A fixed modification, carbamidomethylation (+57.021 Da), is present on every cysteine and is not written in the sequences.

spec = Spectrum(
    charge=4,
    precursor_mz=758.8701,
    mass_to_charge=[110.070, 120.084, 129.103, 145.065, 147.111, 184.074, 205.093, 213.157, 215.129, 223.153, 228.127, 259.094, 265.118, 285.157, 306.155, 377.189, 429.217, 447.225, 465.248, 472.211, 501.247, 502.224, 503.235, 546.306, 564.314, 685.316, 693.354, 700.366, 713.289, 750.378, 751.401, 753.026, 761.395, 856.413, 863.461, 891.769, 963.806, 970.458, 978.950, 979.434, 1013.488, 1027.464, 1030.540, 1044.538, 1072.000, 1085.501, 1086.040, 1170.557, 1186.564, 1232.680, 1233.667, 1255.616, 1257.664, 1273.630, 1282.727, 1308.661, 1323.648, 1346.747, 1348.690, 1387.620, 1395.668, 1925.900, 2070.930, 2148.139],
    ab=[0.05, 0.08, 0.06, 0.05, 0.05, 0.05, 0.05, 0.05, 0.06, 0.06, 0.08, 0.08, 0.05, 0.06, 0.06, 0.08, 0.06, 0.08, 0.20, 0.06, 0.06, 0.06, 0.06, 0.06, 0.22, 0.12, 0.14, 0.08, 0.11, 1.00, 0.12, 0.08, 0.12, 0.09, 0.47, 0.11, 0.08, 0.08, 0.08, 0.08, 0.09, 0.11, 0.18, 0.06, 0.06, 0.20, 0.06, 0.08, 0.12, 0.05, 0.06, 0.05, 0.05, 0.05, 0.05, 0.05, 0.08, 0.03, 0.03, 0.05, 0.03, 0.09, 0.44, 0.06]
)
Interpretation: GSNTCEVHFENTRVPVENVLGEVGGGFK
Assignment confidence: probable
Competing matches: none
PTMs: only the fixed ones
Chemical formula: C130H202N38O44S
Mass error: +1.8 ppm
Share of listed intensity explained: 50%
Cleavages seen: 10 of 27
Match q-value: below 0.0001
Neutral mass: 3031.451 Da
Residues whose order the peaks leave open: G1-T4, C5-H8, F9-E17, G24-F27
Peak annotations:
| m/z | ion |
|---|---|
| 110.070 | Imm-H |
| 120.084 | Imm-F |
| 129.103 | y1-H2O |
| 147.111 | y1 |
| 465.248 | y5 |
| 564.314 | y6 |
| 693.354 | y7 |
| 750.378 | y8 |
| 863.461 | y9 |
| 891.769 | y24^3 |
| 978.950 | b17^2 |
| 1027.464 | b18-NH3^2 |
| 1085.501 | b19^2 |
| 1170.557 | b21^2 |
| 2070.930 | b18 |
| 2148.139 | y20 |

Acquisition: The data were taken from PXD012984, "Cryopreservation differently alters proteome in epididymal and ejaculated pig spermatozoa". Organism(s): Sus scrofa domesticus. Sample details: material: spermatozoa. Digestion enzyme: trypsin. Instrument of acquisition: TripleTOF 5600.